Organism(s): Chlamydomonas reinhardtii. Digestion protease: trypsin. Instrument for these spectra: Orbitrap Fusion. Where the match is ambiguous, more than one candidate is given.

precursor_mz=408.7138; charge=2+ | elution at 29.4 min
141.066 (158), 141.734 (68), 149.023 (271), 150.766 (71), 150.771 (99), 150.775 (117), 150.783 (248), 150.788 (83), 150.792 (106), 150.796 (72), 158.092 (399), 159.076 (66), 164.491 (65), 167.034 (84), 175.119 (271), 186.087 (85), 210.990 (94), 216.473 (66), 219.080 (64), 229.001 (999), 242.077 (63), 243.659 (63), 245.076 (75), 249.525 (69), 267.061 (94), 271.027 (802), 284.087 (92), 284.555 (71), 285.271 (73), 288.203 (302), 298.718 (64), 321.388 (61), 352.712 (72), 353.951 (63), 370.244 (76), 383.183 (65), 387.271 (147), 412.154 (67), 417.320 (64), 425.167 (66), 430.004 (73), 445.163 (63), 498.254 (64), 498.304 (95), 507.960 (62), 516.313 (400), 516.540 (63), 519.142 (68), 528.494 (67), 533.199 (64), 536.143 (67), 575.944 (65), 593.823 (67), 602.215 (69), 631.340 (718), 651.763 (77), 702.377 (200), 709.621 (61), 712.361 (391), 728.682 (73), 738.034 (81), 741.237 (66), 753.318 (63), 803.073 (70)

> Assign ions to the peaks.
- 175.119: y1 +R
- 288.203: y2 +L
- 387.271: y3 +V
- 516.313: y4 +E
- 631.340: y5 +D
- 702.377: y6 +A
- 186.087: b2 +NA
- 370.244: y3-NH3
- 498.304: y4-H2O
- 284.087: b3-NH3
- 158.092: a2

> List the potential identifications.
* NADEVLR (prob. 0.99)